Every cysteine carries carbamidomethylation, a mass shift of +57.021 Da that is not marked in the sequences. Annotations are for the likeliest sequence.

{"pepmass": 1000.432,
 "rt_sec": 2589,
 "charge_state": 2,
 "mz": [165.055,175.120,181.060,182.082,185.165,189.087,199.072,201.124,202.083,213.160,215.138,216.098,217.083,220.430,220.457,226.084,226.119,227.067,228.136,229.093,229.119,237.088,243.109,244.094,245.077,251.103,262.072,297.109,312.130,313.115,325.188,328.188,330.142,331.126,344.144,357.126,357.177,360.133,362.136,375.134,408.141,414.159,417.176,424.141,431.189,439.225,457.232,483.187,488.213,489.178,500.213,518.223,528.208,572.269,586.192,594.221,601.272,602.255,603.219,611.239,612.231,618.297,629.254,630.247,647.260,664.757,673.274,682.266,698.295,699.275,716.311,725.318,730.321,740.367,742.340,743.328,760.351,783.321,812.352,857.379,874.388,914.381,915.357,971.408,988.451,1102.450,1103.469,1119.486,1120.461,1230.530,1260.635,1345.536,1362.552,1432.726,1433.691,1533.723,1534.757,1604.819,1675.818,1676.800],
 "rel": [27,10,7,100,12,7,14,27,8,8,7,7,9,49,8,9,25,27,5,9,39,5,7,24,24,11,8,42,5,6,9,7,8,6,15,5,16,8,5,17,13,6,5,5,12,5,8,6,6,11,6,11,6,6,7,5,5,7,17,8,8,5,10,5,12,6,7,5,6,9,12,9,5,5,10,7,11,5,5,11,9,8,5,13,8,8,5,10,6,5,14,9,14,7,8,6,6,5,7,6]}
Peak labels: 182.082 is y_1 +Y, 297.109 is y_2 +D, 189.087 is b_2 +TS, 431.189 is b_4 +QN, 518.223 is b_5 +S, 647.260 is b_6 +E, 760.351 is b_7 +L, 874.388 is b_8 +N, 988.451 is b_9 +N, 1119.486 is b_10 +M, 1362.552 is b_12 +QD, 408.141 is y_3-18, 414.159 is b_4-17, 500.213 is b_5-18, 629.254 is b_6-18, 630.247 is b_6-17, 742.340 is b_7-18, 743.328 is b_7-17, 857.379 is b_8-17, 971.408 is b_9-17, 1102.450 is b_10-17, 1345.536 is b_12-17, 312.130 is internal-SQN-18, 313.115 is internal-NSE-18, 328.188 is internal-DLV, 330.142 is internal-SQN, 331.126 is internal-NSE, 344.144 is internal-VED, 357.177 is internal-ELN, 360.133 is internal-NNM, 375.134 is internal-MQD, 417.176 is internal-SQNS, 457.232 is internal-DLVE, 489.178 is internal-NMQD
Best match: TSQNSELNNMQDLVEDY (secure)
Modified residues: none
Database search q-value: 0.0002
Peptide ends: one end was not made by the enzyme
Stretches of unproven order: T1-S2, Q3-N4, Q11-D12, L13-E15

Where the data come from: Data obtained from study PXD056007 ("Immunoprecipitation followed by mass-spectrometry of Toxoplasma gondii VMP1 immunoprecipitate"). Species: Toxoplasma gondii RH. The sample: strain: RH TIR1; material: tachyzoites grown in human foreskin fibroblasts; genotype: VMP1 auxin-inducible degron, HA-tagged; treatment: no auxin (IAA); time: 48 h post-infection; extract: anti-HA immunoprecipitate. The digestion used trypsin. The mass spectrometer used was Q Exactive HF, with HCD as the fragmentation method.